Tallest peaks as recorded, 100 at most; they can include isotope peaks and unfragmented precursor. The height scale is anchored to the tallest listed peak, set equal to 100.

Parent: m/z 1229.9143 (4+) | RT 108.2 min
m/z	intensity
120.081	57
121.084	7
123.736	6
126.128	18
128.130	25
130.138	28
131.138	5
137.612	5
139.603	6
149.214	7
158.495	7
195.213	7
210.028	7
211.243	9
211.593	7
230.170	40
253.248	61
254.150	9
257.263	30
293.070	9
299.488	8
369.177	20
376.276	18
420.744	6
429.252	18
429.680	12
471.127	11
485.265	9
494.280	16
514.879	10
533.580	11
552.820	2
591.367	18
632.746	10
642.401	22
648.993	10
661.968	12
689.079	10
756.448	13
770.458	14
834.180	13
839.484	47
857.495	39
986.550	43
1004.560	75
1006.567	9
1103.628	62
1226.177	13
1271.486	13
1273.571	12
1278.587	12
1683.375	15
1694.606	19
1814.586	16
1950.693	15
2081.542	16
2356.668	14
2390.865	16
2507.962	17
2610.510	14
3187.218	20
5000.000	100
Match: (+229.16)-LLADQSFVSSILASLPGVDPNDPSVK(+229.16)DLLASMQNQSESQK(+229.16)
Assignment confidence: tentative, 60%
Lower-ranked matches: something else [tentative, 40%]
Neutral mass: 4915.628 Da
What each peak is: F immonium 120.081, F immonium M+1 121.084, tag reporter 126.128, tag reporter 128.130, tag reporter 130.138, tag reporter 131.138, cleaved tag 230.170, internal PGV 254.150, internal PGVD 369.177, y1 376.276, y3 591.367, b4 642.401, internal PSVK(+229.16)D 756.448, b5 770.458, b6-H2O 839.484, b6 857.495, b7-H2O 986.550, b7 1004.560, b8 1103.628

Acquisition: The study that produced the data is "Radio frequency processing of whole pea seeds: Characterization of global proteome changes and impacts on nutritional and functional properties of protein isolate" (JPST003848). Biological source: Lathyrus oleraceus subsp. oleraceus. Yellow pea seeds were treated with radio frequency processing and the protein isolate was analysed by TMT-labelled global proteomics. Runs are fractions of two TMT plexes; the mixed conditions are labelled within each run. Experimental condition: material: seed protein isolate. The digesting enzyme was trypsin. The measurements were made on Q Exactive.